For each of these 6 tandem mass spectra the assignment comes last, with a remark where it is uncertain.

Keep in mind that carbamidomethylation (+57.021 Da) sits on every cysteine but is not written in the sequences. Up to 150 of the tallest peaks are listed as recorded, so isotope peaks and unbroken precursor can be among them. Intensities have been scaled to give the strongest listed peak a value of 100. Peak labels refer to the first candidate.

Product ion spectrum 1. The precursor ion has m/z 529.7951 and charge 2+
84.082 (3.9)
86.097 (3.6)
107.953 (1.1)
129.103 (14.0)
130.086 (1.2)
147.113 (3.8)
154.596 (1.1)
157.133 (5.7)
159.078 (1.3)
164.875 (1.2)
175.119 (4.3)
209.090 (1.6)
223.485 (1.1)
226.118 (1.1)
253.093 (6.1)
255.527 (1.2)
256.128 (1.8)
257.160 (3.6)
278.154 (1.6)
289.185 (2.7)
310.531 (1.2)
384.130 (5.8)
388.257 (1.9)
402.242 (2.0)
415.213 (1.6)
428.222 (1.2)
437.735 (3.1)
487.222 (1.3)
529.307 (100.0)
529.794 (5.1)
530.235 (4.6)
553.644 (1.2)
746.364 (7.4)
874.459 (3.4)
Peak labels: no ion series assigned
Candidate sequences: unidentified

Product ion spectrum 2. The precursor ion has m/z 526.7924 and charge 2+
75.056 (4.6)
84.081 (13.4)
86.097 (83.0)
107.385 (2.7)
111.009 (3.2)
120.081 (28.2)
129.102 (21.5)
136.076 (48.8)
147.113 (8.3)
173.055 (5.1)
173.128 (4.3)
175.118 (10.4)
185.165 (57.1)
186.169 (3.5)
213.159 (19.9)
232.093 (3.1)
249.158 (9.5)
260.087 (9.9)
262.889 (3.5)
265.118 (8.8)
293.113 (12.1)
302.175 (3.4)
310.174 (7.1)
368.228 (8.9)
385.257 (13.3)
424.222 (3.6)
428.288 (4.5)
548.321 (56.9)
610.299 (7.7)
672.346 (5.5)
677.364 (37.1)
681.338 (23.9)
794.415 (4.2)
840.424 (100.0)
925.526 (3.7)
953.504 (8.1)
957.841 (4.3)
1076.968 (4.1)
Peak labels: y1 +R (175.118) | y3 +PI (385.257) | y4 +Y (548.321) | y5 +E (677.364) | y6 +Y (840.424) | y7 +L (953.504) | b2 +VL (213.159) | y3-NH3 (368.228) | a2 (185.165) | int YE-CO (265.118) | int YE (293.113) | Imm-L/I (86.097) | Imm-Y (136.076) | a2 isotope (186.169)
Candidate sequences:
- VLYEYPIR	98%
Theoretical neutral mass: 1051.5702 Da; Error: +0.0 ppm; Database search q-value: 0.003

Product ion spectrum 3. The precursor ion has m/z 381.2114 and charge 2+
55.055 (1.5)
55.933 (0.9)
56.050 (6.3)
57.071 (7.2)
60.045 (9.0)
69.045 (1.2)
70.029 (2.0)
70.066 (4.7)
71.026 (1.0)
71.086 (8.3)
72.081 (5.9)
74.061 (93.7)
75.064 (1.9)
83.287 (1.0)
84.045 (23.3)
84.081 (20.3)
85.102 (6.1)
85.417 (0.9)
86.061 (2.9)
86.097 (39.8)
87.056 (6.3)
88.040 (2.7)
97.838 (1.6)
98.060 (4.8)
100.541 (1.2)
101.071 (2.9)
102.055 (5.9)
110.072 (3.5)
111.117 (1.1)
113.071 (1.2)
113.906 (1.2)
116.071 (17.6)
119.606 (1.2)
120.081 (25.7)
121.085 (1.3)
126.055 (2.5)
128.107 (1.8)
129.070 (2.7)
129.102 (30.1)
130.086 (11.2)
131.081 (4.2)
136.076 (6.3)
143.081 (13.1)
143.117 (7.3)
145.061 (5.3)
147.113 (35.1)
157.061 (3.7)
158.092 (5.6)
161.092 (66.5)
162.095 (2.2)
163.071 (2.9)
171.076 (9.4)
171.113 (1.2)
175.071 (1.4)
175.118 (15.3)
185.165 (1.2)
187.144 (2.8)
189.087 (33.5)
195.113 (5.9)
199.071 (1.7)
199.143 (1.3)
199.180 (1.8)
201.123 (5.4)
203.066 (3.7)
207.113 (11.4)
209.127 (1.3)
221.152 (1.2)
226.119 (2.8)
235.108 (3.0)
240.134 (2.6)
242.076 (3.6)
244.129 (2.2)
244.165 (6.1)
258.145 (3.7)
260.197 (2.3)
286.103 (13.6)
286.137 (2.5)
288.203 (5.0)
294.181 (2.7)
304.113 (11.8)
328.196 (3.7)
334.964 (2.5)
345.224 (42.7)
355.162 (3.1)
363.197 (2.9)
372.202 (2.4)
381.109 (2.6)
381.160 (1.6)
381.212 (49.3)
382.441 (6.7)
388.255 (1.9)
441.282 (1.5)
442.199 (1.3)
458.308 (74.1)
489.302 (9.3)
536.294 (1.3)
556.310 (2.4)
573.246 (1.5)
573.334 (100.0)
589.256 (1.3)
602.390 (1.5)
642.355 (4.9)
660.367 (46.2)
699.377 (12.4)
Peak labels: y1 +R (175.118) | y2 +L (288.203) | y3 +G (345.224) | y4 +L (458.308) | y5 +D (573.334) | y6 +S (660.367) | b2 +TS (189.087) | b3 +D (304.113) | y1-NH3 (158.092) | y3-NH3 (328.196) | y4-NH3 (441.282) | y5-NH3 (556.310) | y6-H2O (642.355) | b2-H2O (171.076) | b3-H2O (286.103) | a1 (74.061) | a2 (161.092) | p-H2O++ (372.202) | p++ (381.212) | int LG-CO (143.117) | int LG (171.113) | int SD-CO (175.071) | int SD (203.066) | Imm-S (60.045) | Imm-L/I (86.097) | Imm-D (88.040) | a1 isotope (75.064) | a2 isotope (162.095)
Candidate sequences:
- TSDLGLR	95%
Theoretical neutral mass: 760.4079 Da; Error: +0.4 ppm; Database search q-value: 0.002

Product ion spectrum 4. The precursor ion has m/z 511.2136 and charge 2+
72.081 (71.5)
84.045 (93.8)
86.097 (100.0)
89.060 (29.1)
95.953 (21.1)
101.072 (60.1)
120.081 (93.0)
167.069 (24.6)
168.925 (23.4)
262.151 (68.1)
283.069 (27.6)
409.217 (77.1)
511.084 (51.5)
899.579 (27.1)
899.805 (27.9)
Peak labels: no ion series assigned
Candidate sequences: unassigned

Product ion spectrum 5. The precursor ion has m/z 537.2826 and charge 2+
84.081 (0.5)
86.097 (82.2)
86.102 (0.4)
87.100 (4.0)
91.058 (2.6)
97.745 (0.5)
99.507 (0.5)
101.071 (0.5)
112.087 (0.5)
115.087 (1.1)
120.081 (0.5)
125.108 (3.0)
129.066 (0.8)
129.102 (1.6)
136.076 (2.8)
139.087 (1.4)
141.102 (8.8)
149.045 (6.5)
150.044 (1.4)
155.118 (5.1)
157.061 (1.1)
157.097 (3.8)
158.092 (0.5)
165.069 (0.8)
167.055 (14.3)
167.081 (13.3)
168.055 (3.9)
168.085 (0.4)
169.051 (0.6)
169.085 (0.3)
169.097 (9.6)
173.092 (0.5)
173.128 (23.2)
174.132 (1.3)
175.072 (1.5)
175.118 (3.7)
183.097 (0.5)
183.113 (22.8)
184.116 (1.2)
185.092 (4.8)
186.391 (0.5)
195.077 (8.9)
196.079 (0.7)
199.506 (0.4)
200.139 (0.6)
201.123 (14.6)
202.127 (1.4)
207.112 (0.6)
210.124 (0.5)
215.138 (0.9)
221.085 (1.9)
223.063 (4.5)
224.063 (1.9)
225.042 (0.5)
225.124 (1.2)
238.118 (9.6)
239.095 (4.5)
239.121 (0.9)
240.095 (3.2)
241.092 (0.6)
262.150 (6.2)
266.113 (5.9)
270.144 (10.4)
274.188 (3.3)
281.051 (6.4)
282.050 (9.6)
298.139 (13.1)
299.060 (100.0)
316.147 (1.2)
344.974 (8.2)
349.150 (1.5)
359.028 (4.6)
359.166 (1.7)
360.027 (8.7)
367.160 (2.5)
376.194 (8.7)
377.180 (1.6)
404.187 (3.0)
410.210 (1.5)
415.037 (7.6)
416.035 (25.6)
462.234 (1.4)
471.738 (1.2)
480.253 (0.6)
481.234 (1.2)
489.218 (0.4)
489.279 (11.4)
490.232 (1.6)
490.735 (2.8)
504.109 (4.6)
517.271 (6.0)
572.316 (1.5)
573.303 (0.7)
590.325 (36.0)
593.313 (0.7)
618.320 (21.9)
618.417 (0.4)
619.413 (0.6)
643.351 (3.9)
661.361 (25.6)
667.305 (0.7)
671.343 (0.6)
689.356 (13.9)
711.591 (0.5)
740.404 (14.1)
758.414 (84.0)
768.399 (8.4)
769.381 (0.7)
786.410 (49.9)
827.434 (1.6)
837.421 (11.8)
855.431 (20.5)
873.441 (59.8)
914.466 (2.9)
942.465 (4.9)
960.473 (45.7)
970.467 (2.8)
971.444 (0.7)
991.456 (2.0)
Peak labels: no ion series assigned
Candidate sequences: no peptide assigned

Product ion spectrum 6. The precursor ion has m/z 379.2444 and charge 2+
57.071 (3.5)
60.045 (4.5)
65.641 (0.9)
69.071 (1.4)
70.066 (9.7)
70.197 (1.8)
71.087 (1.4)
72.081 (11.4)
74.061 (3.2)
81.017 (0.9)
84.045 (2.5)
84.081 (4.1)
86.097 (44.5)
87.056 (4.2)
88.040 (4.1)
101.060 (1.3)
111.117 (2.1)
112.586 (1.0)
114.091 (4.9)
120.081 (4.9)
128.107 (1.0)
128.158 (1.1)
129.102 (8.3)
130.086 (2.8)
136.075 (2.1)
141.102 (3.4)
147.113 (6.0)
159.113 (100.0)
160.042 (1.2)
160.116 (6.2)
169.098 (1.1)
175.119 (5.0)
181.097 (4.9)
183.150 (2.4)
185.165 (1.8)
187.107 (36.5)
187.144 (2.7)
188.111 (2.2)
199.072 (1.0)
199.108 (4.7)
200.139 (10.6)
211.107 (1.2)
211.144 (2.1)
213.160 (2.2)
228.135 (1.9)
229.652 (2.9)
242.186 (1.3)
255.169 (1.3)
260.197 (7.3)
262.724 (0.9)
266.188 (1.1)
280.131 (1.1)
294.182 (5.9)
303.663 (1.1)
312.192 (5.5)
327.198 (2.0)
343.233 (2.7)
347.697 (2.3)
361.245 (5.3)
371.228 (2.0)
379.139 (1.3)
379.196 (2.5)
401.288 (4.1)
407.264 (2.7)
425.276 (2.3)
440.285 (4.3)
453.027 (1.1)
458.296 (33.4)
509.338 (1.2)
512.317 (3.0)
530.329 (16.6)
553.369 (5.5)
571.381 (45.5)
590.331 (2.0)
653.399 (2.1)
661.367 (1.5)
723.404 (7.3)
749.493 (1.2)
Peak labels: y1 +K (147.113) | y2 +I (260.197) | y3 +T (361.245) | y4 +P (458.296) | y4++ (229.652) | y5 +L (571.381) | b2 +SV (187.107) | y1-H2O (129.102) | y1-NH3 (130.086) | y2-H2O (242.186) | y3-H2O (343.233) | y4-H2O (440.285) | y5-H2O (553.369) | b2-H2O (169.098) | a1 (60.045) | a2 (159.113) | int PT-H2O (181.097) | int LP-CO (183.150) | int VL-CO (185.165) | int PT (199.108) | int LP (211.144) | int VL (213.160) | int LPT-H2O (294.182) | int LPT (312.192) | int LPTI (425.276) | Imm-P (70.066) | Imm-V (72.081) | Imm-T (74.061) | Imm-K-NH3 (84.081) | Imm-L/I (86.097) | a2 isotope (160.116) | b2 isotope (188.111)
Candidate sequences:
- SVLPTIK	90%
Theoretical neutral mass: 756.4745 Da; Error: -0.4 ppm; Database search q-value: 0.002

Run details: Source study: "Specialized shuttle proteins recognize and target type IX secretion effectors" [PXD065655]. The analysed material came from Flavobacterium johnsoniae. Enzyme: trypsin. MS instrument: Q Exactive Plus. Peaks come from MaxQuant's processed lists, in which most multiply charged fragments are given as 1+.